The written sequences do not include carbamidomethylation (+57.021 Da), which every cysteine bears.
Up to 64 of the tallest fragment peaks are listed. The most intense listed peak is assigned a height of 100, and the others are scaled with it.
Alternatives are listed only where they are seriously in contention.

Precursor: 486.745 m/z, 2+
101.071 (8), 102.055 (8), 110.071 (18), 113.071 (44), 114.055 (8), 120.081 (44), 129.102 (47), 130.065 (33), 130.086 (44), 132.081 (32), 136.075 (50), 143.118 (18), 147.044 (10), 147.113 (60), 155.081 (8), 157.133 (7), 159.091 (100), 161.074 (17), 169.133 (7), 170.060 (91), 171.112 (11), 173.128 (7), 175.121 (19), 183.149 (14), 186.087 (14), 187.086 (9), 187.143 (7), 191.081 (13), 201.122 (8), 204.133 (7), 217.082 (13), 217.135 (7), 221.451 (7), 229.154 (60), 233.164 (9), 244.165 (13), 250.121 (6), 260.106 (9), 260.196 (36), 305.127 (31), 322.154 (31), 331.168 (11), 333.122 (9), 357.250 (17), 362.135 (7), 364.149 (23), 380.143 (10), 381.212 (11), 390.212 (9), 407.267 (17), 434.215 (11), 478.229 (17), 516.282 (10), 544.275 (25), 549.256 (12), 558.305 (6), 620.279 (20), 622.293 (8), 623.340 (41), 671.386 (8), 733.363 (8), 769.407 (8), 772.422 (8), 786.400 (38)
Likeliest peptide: WYSEFLK, confident
Modified residues: none
Molecular formula: C49H65N9O12
Share of listed intensity explained: 43%
Cleavages seen: 5 of 6
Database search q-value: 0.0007
Measured neutral mass: 971.475 Da
Labelled peaks: 159.091 [W immonium], 147.113 [y1], 136.075 [Y immonium], 129.102 [y1-18], 130.086 [y1-17], 120.081 [F immonium], 623.340 [y5], 786.400 [y6], 260.196 [y2], 322.154 [a2], 364.149 [internal SEF], 478.229 [prec-17^2], 407.267 [y3], 380.143 [internal YSE], 102.055 [E immonium], 362.135 [internal YSE-18]

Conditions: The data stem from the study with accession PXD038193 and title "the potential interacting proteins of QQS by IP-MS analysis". Sample species: Arabidopsis thaliana. Recorded for this sample: material: anthers; time: flower stage 12-15; genotype: QQS overexpression (35S:QQS-Flag); extract: anti-FLAG immunoprecipitation. Protease used: trypsin. The peptide ions were fragmented by HCD; the mass spectrometer was LTQ.